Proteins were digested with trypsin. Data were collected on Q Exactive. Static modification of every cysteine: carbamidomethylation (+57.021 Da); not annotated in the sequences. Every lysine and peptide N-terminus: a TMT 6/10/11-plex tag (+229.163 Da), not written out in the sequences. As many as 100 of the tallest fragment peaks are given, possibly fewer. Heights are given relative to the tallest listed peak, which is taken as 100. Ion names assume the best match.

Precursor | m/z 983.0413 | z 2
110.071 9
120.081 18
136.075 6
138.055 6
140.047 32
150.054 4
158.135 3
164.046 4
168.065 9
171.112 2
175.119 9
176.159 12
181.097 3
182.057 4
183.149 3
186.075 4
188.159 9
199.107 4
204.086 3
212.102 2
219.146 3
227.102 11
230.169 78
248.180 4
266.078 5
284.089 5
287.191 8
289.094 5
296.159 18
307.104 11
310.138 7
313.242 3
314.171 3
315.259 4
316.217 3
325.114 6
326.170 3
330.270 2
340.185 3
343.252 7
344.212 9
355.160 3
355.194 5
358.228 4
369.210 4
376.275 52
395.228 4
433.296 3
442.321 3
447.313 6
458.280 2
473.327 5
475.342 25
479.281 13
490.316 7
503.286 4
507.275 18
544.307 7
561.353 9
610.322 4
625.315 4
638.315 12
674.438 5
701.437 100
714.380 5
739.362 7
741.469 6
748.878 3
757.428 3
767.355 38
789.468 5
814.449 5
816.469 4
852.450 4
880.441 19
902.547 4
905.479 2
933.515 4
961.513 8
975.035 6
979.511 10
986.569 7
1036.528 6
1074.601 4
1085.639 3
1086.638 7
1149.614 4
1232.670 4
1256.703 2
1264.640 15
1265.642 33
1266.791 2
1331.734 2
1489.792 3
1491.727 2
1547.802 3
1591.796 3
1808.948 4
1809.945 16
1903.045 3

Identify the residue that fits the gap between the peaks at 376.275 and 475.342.
The distance between the peaks is 99.067, which fits the residue mass of valine (V), 99.068.

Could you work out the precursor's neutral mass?
The neutral mass is 1964.068 Da, from (m/z − 1.00728) × 2.

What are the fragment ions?
376.275 [y1 +K], 475.342 [y2 +V], 701.437 [y4 +PE], 816.469 [y5 +D], 986.569 [y7 +GL], 1085.639 [y8 +V], 287.191 [b1 +G], 344.212 [b2 +G], 507.275 [b3 +Y], 638.315 [b4 +M], 767.355 [b5 +E], 880.441 [b6 +I], 979.511 [b7 +V], 1036.528 [b8 +G], 1149.614 [b9 +L], 1264.640 [b10 +D], 316.217 [a2], 479.281 [a3], 610.322 [a4], 739.362 [a5], 852.450 [a6], 171.112 [internal-GL], 199.107 [internal-PE-CO], 227.102 [internal-PE], 326.170 [internal-LDP], 136.075 [imm Y], 230.169 [whole tag]

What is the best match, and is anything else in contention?
GGYMEIVGLDPEVK
Conf.: high, 99%